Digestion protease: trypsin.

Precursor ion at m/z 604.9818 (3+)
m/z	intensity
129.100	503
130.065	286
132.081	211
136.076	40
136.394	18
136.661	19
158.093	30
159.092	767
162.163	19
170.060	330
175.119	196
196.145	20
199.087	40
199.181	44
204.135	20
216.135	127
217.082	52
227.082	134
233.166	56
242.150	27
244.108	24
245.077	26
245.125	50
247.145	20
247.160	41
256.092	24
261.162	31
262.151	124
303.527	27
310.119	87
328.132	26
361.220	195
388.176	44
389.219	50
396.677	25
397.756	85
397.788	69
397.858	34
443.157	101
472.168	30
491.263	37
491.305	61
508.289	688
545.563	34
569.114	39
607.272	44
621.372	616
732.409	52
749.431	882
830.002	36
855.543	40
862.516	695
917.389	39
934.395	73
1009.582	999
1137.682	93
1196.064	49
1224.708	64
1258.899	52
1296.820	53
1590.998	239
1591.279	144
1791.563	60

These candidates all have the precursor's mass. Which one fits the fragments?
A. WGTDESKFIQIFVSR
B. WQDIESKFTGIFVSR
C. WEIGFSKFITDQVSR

Option A: WGTDESKFIQIFVSR.

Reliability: confident
Peaks accounted for:
y1-NH3 158.093
immonium W 159.092
y1 175.119
int(SK) 216.135
int(TD) 217.082
int(FI-CO) 233.166
int(IQ) 242.150
b2 244.108
int(DE) 245.077
y2-NH3 245.125
int(FV) 247.145
int(FI) 261.162
y2 262.151
y3 361.220
int(FIQ) 389.219
y4-NH3 491.263
y4 508.289
y5 621.372
y6-NH3 732.409
y6 749.431
y7 862.516
b8-NH3 934.395
y8 1009.582
y9 1137.682
y10 1224.708